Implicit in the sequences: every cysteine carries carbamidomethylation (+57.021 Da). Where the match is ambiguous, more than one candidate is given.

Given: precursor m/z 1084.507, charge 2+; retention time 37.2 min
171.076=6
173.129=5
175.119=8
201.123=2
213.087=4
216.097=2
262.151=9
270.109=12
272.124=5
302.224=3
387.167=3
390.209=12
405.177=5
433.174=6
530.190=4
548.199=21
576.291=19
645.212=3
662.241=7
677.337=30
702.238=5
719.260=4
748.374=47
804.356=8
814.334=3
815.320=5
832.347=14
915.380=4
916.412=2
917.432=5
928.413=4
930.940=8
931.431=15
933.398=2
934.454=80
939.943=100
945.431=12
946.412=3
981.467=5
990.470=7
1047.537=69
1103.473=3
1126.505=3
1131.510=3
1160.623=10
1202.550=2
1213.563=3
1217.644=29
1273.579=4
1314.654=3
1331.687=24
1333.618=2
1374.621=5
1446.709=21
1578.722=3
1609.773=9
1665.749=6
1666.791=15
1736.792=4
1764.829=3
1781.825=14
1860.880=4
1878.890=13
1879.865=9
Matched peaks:
y1: 175.119
y2: 262.151
y3: 390.209
y4: 576.291
y5: 677.337
y6: 748.374
y7: 934.454
y8: 1047.537
y9: 1160.623
y10: 1217.644
y11: 1331.687
y12: 1446.709
y13: 1609.773
y14: 1666.791
y15: 1781.825
y16: 1878.890
y16 2+: 939.943
y17 2+: 990.470
y7-NH3: 917.432
y11-NH3: 1314.654
y16-H2O: 1860.880
y16-H2O 2+: 930.940
y16-NH3 2+: 931.431
y17-H2O 2+: 981.467
b2-H2O: 171.076
b3-H2O: 272.124
b11-H2O: 1103.473
internal PN[+0.9840]: 213.087
internal QS: 216.097
internal PN[+0.9840]G: 270.109
internal PN[+0.9840]GY: 433.174
internal PN[+0.9840]GYD: 548.199
internal PN[+0.9840]GYDN: 662.241
First choice: TSTPN[+0.9840]GYDNGIIWATWQSR
Confidence in the match: secure, 99%
PTMs: deamidation on N5; Chemical formula: C96H138N26O32; Theoretical neutral mass: 2166.9970 Da; Bonds covered: 17 of 18; Observed mass: 2166.999 Da; Order taken from the database: T1-S2

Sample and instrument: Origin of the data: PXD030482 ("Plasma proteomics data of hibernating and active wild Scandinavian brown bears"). The biological source of the sample is Ursus arctos arctos. Recorded for this sample: material: blood plasma (EDTA); extract: 50K MWCO filter permeate. Digested with trypsin. Instrument: Q Exactive HF (fragmentation by HCD).